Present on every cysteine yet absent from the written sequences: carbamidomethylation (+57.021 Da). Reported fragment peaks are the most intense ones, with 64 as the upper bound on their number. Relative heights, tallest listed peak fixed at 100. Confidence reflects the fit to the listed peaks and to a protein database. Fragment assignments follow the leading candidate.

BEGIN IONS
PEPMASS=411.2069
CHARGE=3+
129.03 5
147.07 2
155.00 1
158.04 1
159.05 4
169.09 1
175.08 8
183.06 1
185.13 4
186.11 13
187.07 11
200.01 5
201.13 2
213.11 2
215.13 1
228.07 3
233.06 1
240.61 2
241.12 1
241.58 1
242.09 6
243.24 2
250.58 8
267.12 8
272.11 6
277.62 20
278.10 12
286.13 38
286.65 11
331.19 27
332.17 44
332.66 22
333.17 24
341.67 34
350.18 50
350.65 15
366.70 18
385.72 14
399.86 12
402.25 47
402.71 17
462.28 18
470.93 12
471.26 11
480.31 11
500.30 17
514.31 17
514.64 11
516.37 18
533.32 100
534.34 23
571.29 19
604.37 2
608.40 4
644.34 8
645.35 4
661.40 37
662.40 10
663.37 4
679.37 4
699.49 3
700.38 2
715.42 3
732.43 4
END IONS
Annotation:
ion	m/z
y1 +K	147.07
y3 +EW	462.28
y4 +A	533.32
y5 +Q	661.40
y5++	331.19
y6 +A	732.43
y6++	366.70
b2 +GK	186.11
b5 +GEQ	500.30
b5++	250.58
b6 +A	571.29
b6++	286.13
b7 +Q	699.49
b7++	350.18
b8++ +A	385.72
y5-NH3	644.34
y6-NH3	715.42
W immonium	159.05
y4 13C	534.34
y5-NH3 13C	645.35
y5 13C	662.40
Candidates, best first: {"GKGEQAQAEWK": "99%"}
PTMs: none
Calculated monoisotopic mass: 1230.5993 Da
Mass error: -0.3 ppm
Matched intensity: 50%
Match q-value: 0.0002
Protein match: Transketolase (BAE27_14770, A0A1E7YWH2)
Species: Acidithiobacillus caldus
Precursor neutral mass: 1230.599 Da

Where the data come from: Source organism: Acidithiobacillus caldus. Sample conditions: material: planktonic cells. Protease for the digest: trypsin. The spectra were recorded on LTQ Orbitrap Elite. Fragments were measured at unit resolution, so match them within 0.5 m/z.